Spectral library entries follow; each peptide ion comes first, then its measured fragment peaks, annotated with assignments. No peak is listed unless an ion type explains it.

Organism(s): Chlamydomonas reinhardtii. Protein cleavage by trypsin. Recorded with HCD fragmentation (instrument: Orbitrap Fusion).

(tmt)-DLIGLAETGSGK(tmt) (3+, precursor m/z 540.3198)
102.055, 16 <imm E>
230.171, 37 <intact tag>
376.276, 93 <y1>
433.299, 53 <y2>
458.282, 16 <b2>
520.334, 49 <y3>
559.340, 24 <y4-H2O>
571.369, 25 <b3>
577.350, 80 <y4>
628.388, 100 <b4>
678.401, 33 <y5>
713.477, 11 <a5>
741.475, 94 <b5>
789.429, 14 <y6-H2O>
812.508, 63 <b6>
941.552, 29 <b7>
Conf.: near certain, 99%

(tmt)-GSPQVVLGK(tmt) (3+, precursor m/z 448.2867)
230.170, 36 <intact tag>
374.223, 22 <b2>
376.276, 57 <y1>
433.298, 79 <y2>
546.383, 69 <y3>
599.340, 100 <b4>
628.424, 27 <y4-NH3>
645.451, 14 <y4>
670.405, 17 <a5>
698.403, 44 <b5>
797.474, 15 <b6>
Conf.: near certain, 99%

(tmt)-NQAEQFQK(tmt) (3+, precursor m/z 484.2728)
102.055, 9 <imm E>
120.081, 61 <imm F>
230.171, 32 <intact tag>
244.158, 9 <y2-NH3++>
276.134, 5 <int QF>
344.214, 20 <b1>
376.276, 100 <y1>
444.278, 11 <a2>
472.272, 95 <b2>
486.326, 7 <y2-H2O>
487.309, 44 <y2-NH3>
504.335, 94 <y2>
515.314, 15 <a3>
526.284, 12 <b3-NH3>
543.310, 85 <b3>
634.378, 5 <y3-NH3>
644.357, 16 <a4>
651.405, 71 <y3>
672.353, 94 <b4>
762.436, 17 <y4-NH3>
772.417, 14 <a5>
779.464, 15 <y4>
800.413, 59 <b5>
Conf.: near certain, 99%

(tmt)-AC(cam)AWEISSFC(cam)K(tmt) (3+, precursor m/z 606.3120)
102.055, 4 <imm E>
120.081, 16 <imm F>
133.042, 2 <imm C(cam)>
159.092, 10 <imm W>
183.112, 2 <int IS-H2O>
201.123, 1 <int IS>
207.113, 6 <int SF-CO>
230.171, 9 <intact tag>
235.108, 1 <int SF>
268.657, 4 <y2++>
301.207, 2 <b1>
316.127, 2 <int WE>
342.191, 7 <y3++>
376.276, 25 <y1>
461.238, 9 <b2>
504.283, 5 <a3>
532.276, 33 <b3>
536.307, 64 <y2>
683.376, 27 <y3>
690.356, 7 <a4>
718.351, 39 <b4>
752.398, 2 <y4-H2O>
770.408, 24 <y4>
819.406, 9 <a5>
839.427, 3 <y5-H2O>
847.398, 100 <b5>
857.440, 39 <y5>
932.490, 2 <a6>
960.482, 12 <b6>
970.523, 7 <y6>
1029.505, 3 <b7-H2O>
1047.519, 5 <b7>
1116.538, 9 <b8-H2O>
1134.550, 2 <b8>
Conf.: near certain, 99%

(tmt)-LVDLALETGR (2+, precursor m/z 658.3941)
112.087, 4 <imm R-NH3>
158.092, 11 <y1-NH3>
175.119, 23 <y1>
215.114, 8 <y2-NH3>
230.171, 47 <intact tag>
232.139, 4 <y2>
243.134, 3 <int LE>
315.259, 23 <a1>
316.161, 16 <y3-NH3>
333.188, 45 <y3>
343.254, 43 <b1>
414.327, 4 <a2>
442.324, 18 <b2>
445.209, 4 <y4-NH3>
462.232, 5 <y4>
557.350, 88 <b3>
575.314, 6 <y5>
642.443, 2 <a4>
646.354, 16 <y6>
649.389, 15 <prec-H2O++>
670.435, 27 <b4>
713.480, 3 <a5>
741.473, 76 <b5>
759.437, 100 <y7>
854.557, 38 <b6>
857.442, 4 <y8-NH3>
874.465, 36 <y8>
973.533, 64 <y9>
983.600, 47 <b7>
1066.639, 2 <b8-H2O>
1084.644, 7 <b8>
1123.655, 3 <b9-H2O>
Conf.: near certain, 99%